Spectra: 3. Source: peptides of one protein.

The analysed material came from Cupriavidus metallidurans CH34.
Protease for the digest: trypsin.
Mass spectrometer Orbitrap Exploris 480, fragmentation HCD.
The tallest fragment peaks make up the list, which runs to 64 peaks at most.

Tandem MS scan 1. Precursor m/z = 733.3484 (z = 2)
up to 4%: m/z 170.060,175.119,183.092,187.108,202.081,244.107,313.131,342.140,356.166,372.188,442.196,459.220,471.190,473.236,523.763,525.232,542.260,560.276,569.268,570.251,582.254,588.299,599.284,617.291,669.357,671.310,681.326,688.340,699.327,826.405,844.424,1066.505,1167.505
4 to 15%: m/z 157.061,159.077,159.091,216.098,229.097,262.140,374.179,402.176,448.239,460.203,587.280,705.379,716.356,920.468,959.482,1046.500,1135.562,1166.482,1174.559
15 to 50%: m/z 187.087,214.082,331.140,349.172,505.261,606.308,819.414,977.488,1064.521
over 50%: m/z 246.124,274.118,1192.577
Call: SWGASGTNVTGVSDK (very strong)
Peaks accounted for: 159.077 [int. AS], 159.091 [W immonium], 187.108 [int. VS], 216.098 [int. TN], 244.107 [int. WG], 246.124 [a2+], 262.140 [y2+], 274.118 [b2+], 313.131 [b3-H2O+], 331.140 [b3+], 349.172 [y3+], 372.188 [int. GTNV], 374.179 [a4+], 402.176 [b4+], 448.239 [y4+], 505.261 [y5+], 523.763 [y11-H2O++], 588.299 [y6-H2O+], 606.308 [y6+], 681.326 [y14-NH3++], 705.379 [y7+], 819.414 [y8+], 920.468 [y9+], 959.482 [y10-H2O+], 977.488 [y10+], 1046.500 [y11-H2O+], 1064.521 [y11+], 1135.562 [y12+], 1174.559 [y13-H2O+], 1192.577 [y13+]

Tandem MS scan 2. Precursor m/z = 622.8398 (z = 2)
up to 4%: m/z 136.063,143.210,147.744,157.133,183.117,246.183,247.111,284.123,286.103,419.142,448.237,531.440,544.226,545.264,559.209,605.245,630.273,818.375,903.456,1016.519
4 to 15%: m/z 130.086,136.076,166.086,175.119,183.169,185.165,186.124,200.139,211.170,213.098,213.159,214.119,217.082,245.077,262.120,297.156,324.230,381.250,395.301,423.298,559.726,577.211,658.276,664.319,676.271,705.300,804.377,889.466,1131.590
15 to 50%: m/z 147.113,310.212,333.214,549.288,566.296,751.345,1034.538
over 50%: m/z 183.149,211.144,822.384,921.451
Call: IPLVASDTDSVK (very strong)
Peaks accounted for: 130.086 [y1-NH3+], 147.113 [y1+], 183.149 [a2+], 185.165 [int. LV-CO], 211.144 [b2+], 213.159 [int. LV], 217.082 [int. DT], 246.183 [y2+], 310.212 [int. PLV], 324.230 [b3+], 333.214 [y3+], 381.250 [int. PLVA], 395.301 [a4+], 419.142 [int. SDTD], 423.298 [b4+], 448.237 [y4+], 549.288 [y5+], 566.296 [y11++], 664.319 [y6+], 751.345 [y7+], 804.377 [y8-H2O+], 822.384 [y8+], 903.456 [y9-H2O+], 921.451 [y9+], 1016.519 [y10-H2O+], 1034.538 [y10+], 1131.590 [y11+]

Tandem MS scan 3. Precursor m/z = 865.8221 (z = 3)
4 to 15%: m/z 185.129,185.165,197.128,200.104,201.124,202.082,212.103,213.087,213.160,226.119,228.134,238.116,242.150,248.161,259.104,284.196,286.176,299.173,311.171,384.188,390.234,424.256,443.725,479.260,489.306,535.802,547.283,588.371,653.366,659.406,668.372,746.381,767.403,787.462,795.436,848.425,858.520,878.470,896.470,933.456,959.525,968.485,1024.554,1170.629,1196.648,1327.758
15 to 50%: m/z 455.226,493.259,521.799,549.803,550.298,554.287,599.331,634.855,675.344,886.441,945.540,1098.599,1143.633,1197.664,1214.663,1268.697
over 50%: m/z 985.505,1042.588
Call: KFVGDQPNVIVAIATPSAQAVVAATK (very strong)
Peaks accounted for: 185.129 [int. AI], 185.165 [int. VI-CO], 200.104 [int. AQ], 212.103 [int. PN], 213.160 [int. VI], 226.119 [int. QP], 242.150 [int. VAA], 248.161 [y2+], 284.196 [int. IVA], 286.176 [y6-NH3++], 299.173 [int. QAV], 311.171 [int. PNV], 384.188 [int. PSAQ], 390.234 [y4+], 424.256 [int. PNVI], 443.725 [b8++], 455.226 [int. PSAQA], 489.306 [y5+], 493.259 [b9++], 521.799 [y11++], 547.283 [b5+], 549.803 [b10++], 588.371 [y6+], 599.331 [b11++], 634.855 [b12++], 659.406 [y7+], 675.344 [b6+], 787.462 [y8+], 886.441 [b8+], 896.470 [b18-NH3++], 945.540 [y10+], 968.485 [b9-NH3+], 985.505 [b9+], 1042.588 [y11+], 1098.599 [b10+], 1143.633 [y12+], 1196.648 [y13-H2O+], 1197.664 [b11+], 1214.663 [y13+], 1268.697 [b12+], 1327.758 [y14+]

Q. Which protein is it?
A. ABC transporter, periplasmic substrate-binding protein (Rmet_1211, Q1LP29).

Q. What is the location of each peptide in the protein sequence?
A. KFVGDQPNVIVAIATPSAQAVVAATK (84-109), SWGASGTNVTGVSDK (129-143), IPLVASDTDSVK (241-252).

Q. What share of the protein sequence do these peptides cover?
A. The sequence coverage is 53 of 323 residues, equal to 16%.